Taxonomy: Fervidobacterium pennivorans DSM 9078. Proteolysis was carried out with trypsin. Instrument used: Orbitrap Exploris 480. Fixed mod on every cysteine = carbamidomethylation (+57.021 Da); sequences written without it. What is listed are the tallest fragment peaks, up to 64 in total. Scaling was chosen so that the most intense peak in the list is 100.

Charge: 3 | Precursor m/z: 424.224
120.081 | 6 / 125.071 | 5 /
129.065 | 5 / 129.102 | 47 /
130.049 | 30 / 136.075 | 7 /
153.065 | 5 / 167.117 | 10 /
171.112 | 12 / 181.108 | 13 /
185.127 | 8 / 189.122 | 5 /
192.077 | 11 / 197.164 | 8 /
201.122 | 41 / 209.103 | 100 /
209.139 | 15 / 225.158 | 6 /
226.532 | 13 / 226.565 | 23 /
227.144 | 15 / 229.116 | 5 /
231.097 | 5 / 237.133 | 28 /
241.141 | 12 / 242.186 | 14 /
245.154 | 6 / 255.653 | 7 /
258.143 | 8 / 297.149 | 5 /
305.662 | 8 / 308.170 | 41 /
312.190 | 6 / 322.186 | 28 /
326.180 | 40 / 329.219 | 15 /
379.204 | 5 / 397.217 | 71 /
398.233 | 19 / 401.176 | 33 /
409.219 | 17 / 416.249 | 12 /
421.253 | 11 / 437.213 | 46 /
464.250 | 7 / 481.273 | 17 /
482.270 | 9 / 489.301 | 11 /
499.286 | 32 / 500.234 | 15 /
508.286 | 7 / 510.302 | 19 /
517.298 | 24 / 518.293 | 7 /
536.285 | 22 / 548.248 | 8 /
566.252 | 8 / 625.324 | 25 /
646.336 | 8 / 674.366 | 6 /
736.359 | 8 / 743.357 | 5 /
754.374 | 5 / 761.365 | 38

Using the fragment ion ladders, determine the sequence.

A neutral mass of 1269.650 Da follows from the precursor at m/z 424.224 with charge 3+.

With water plus a proton (19.018) as the starting point, the y ladder from the C-terminus reads:
y2 189.122: +170.104 = possibly A + V, or G + L/I (order not shown)
y3 326.180: +137.058 = H
y4 397.217: +71.037 = A
y5 510.302: +113.085 = L/I
y6 625.324: +115.022 = D
y7 754.374: +129.050 = E
MH+ minus the last y ion: 516.28 = a gap (residues unknown)

b ladder as read from the N-terminus, with a proton (1.007) as the base:
b2 242.186: +241.179 = possibly K + L/I (order not shown)
b3 329.219: +87.033 = S
b4 416.249: +87.030 = S
b5 517.298: +101.049 = T
b6 646.336: +129.038 = E
b7 761.365: +115.029 = D

Together the steps give {241.179}SSTEDLAH{170.104}, with each open stretch written as its mass. L stands for leucine or isoleucine, which have the same mass.

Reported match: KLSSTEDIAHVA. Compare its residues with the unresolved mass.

241.179 = KL (calculated 241.179)
170.104 = VA (calculated 170.106)
Its calculated mass is 1269.656 Da, and the precursor gives 1269.650.

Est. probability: 99%
Ion assignments: y4 = 397.217, internal DIAH = 437.213, y3-H2O = 308.170, y3 = 326.180, b7 = 761.365, b5-H2O = 499.286, internal IAH = 322.186, y6 = 625.324, b5 = 517.298, y5 = 510.302, b4-H2O = 398.233, b3 = 329.219, b2 = 242.186, b4 = 416.249, y2-H2O = 171.112, a5 = 489.301, internal IAHV = 421.253, b6 = 646.336, y7-H2O = 736.359, y5^2 = 255.653, b9-H2O^2 = 464.250, b2-NH3 = 225.158, b3-NH3 = 312.190, y7 = 754.374, b7-H2O = 743.357, y2 = 189.122, y4-H2O = 379.204